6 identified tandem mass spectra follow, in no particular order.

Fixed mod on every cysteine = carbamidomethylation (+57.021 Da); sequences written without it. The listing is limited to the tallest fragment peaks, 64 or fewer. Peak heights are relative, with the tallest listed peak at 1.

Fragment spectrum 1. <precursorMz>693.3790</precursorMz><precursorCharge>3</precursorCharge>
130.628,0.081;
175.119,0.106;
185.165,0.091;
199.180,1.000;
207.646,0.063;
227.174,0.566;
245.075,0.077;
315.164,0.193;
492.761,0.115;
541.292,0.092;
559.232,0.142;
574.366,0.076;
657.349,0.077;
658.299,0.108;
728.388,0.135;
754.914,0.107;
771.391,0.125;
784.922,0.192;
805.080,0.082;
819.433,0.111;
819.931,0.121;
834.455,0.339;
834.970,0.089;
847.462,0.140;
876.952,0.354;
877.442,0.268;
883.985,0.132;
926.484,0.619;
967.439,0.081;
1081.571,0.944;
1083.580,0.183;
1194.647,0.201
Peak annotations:
m/z 175.12: y1
m/z 847.46: y8
m/z 492.76: y9^2
m/z 1081.57: y10
m/z 541.29: y10^2
m/z 1194.65: y11
m/z 754.91: y14^2
m/z 819.43: y15^2
m/z 876.95: y16^2
m/z 926.48: y17^2
m/z 227.17: b2
m/z 657.35: b6
m/z 199.18: a2
m/z 245.08: internal DE
m/z 315.16: internal SQV
m/z 819.93: y15^2 13C
Likeliest peptide: IIVDESQVLPHGVSSQLTR [0.99]
Formula: C90H152N26O30 | Calculated mass: 2077.1168 Da

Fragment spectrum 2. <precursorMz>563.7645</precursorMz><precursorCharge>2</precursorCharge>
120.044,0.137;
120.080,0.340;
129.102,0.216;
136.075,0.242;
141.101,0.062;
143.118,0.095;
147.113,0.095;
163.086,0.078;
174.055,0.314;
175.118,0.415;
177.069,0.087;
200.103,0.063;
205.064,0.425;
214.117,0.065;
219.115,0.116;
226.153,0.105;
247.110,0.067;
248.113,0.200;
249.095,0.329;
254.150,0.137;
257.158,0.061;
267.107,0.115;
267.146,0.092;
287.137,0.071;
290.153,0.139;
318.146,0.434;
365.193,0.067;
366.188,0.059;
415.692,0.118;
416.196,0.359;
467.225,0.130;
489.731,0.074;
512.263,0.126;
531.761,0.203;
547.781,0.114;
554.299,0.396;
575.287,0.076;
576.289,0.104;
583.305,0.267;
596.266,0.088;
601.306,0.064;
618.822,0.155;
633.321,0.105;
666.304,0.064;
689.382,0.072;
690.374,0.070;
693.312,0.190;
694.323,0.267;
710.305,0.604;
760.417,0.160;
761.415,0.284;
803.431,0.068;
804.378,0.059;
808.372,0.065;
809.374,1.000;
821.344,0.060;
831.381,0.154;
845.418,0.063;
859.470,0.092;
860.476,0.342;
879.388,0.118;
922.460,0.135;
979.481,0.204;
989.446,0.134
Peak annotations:
m/z 175.12: y1
m/z 467.23: y3
m/z 596.27: y4
m/z 710.31: y5
m/z 809.37: y6
m/z 922.46: y7
m/z 979.48: y8
m/z 205.06: b2
m/z 318.15: b3
m/z 287.14: y2-NH3
m/z 254.15: b3-CH4SO
m/z 177.07: a2
m/z 290.15: a3
m/z 531.76: precursor-CH4SO^2
m/z 136.08: imm Y
Likeliest peptide: M[+15.9949]GIVNEYER [0.99]
Formula: C47H75N13O17S | Calculated mass: 1125.5125 Da

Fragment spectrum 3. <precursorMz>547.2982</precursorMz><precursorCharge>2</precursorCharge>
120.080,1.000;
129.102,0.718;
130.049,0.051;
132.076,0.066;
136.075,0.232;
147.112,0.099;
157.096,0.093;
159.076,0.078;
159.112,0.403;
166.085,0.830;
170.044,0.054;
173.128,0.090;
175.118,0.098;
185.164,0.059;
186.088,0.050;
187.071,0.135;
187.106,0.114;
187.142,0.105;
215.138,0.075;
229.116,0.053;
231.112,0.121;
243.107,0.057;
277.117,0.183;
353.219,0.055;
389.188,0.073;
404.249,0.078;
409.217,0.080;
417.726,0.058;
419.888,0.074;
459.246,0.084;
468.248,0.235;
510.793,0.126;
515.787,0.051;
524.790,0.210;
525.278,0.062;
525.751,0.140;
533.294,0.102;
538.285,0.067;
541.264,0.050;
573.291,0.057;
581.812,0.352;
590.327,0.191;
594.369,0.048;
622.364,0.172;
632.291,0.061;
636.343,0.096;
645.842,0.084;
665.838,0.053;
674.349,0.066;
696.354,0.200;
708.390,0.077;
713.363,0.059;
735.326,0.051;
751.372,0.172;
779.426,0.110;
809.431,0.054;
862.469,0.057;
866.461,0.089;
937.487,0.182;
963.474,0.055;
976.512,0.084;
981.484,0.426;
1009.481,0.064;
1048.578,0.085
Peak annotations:
m/z 147.11: y1
m/z 708.39: y6
m/z 779.43: y7
m/z 937.49: y9
m/z 157.10: b2
m/z 735.33: b8
m/z 862.47: y8-H2O
m/z 129.10: a2
m/z 538.29: precursor-H2O^2
m/z 136.08: imm Y
Likeliest peptide: GVGTAYEGLVK [0.85]
Formula: C49H80N12O16 | Calculated mass: 1092.5815 Da
Looks chimeric with: LNGLYESGLK, charge 2, m/z 547.30; its peaks: y4 404.25, y5 533.29, y6 696.35, y7 809.43, y8 866.46

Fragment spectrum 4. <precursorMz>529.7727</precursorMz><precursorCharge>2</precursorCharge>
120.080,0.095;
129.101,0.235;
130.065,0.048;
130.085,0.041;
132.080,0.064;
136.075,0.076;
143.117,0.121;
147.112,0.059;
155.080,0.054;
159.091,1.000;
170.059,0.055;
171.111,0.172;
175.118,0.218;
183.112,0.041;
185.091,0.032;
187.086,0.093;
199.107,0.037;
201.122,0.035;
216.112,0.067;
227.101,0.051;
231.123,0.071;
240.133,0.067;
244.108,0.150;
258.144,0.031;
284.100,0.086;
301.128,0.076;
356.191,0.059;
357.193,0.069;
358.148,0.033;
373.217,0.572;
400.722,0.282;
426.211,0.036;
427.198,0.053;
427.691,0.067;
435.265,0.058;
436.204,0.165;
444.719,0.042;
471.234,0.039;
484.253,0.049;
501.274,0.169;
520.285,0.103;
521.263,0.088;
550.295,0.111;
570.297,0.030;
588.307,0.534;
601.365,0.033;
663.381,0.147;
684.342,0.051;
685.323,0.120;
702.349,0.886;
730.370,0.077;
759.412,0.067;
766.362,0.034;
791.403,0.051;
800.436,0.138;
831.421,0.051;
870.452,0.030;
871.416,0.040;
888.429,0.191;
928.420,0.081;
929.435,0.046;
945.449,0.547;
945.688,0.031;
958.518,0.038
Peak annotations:
m/z 175.12: y1
m/z 373.22: y3
m/z 501.27: y4
m/z 588.31: y5
m/z 702.35: y6
m/z 888.43: y7
m/z 444.72: y7^2
m/z 945.45: y8
m/z 171.11: b2
m/z 357.19: b3
m/z 471.23: b4
m/z 356.19: y3-NH3
m/z 484.25: y4-NH3
m/z 570.30: y5-H2O
m/z 684.34: y6-H2O
m/z 685.32: y6-NH3
m/z 436.20: y7-NH3^2
m/z 928.42: y8-NH3
m/z 143.12: a2
m/z 199.11: internal PT
m/z 216.11: internal GW-CO
m/z 244.11: internal GW
m/z 301.13: internal WN
m/z 358.15: internal GWN
m/z 159.09: imm W
Likeliest peptide: LGWNSQPTR [0.99]
Formula: C46H71N15O14 | Calculated mass: 1057.5305 Da

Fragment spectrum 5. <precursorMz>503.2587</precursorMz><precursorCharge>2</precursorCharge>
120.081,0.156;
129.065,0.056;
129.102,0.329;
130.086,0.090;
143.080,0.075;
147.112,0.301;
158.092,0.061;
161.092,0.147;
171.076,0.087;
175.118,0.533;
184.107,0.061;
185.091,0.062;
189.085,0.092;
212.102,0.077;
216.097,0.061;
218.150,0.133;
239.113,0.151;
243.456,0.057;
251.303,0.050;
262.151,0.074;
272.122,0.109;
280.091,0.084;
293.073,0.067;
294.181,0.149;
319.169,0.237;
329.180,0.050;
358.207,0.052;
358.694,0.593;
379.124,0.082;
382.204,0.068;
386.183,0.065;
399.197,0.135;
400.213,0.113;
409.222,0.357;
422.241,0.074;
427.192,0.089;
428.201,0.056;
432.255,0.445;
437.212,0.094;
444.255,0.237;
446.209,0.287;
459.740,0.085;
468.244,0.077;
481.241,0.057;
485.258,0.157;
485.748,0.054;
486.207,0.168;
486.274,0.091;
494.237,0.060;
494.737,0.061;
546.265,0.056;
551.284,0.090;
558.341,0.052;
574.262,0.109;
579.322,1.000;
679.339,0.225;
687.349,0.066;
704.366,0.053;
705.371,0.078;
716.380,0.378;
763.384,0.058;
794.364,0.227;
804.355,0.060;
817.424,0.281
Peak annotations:
m/z 175.12: y1
m/z 262.15: y2
m/z 319.17: y3
m/z 432.26: y4
m/z 579.32: y5
m/z 716.38: y6
m/z 358.69: y6^2
m/z 817.42: y7
m/z 409.22: y7^2
m/z 459.74: y8^2
m/z 189.09: b2
m/z 427.19: b4
m/z 574.26: b5
m/z 687.35: b6
m/z 158.09: y1-NH3
m/z 400.21: y7-H2O^2
m/z 171.08: b2-H2O
m/z 272.12: b3-H2O
m/z 161.09: a2
m/z 399.20: a4
m/z 546.27: a5
m/z 494.74: precursor-NH3^2
m/z 239.11: internal TH
m/z 386.18: internal THF
m/z 120.08: imm F
Likeliest peptide: STTHFIGSR [0.99]
Formula: C43H68N14O14 | Calculated mass: 1004.5039 Da

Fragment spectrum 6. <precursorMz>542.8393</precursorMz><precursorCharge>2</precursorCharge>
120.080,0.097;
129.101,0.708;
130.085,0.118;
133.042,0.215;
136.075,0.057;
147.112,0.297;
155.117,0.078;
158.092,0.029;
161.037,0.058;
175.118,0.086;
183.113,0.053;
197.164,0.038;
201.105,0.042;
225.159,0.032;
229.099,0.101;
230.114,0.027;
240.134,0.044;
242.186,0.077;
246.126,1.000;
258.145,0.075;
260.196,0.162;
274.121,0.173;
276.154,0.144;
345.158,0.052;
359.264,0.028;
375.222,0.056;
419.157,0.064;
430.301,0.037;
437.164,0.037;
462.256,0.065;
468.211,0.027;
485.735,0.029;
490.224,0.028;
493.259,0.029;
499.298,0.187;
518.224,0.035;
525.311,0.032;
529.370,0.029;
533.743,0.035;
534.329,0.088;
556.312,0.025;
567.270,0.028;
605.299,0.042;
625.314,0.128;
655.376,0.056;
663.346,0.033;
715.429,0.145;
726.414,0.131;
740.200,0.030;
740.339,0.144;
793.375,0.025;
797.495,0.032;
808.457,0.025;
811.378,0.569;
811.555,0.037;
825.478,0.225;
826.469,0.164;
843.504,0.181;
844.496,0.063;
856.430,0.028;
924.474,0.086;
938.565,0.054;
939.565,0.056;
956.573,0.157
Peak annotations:
m/z 147.11: y1
m/z 260.20: y2
m/z 359.26: y3
m/z 430.30: y4
m/z 529.37: y5
m/z 715.43: y7
m/z 956.57: y9
m/z 242.19: b2
m/z 556.31: b5
m/z 655.38: b6
m/z 726.41: b7
m/z 825.48: b8
m/z 938.57: b9
m/z 129.10: y1-H2O
m/z 130.09: y1-NH3
m/z 826.47: y8-NH3
m/z 225.16: b2-NH3
m/z 808.46: b8-NH3
m/z 534.33: precursor-NH3^2
m/z 939.57: b9 13C
Likeliest peptide: KLQGEVAVLK [0.99]
Formula: C49H89N13O14 | Calculated mass: 1083.6652 Da

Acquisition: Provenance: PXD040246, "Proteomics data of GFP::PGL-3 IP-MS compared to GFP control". The biological source of the sample is Caenorhabditis elegans. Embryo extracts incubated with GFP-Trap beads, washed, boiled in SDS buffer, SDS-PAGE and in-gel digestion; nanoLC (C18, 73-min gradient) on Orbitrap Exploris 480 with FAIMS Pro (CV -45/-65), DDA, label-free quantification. Conditions of this sample: material: embryos; treatment: heat stress (26 °C); extract: GFP-Trap immunoprecipitation. Proteolytic enzyme: trypsin. Precursors were fragmented using HCD; instrument: Orbitrap Exploris 480.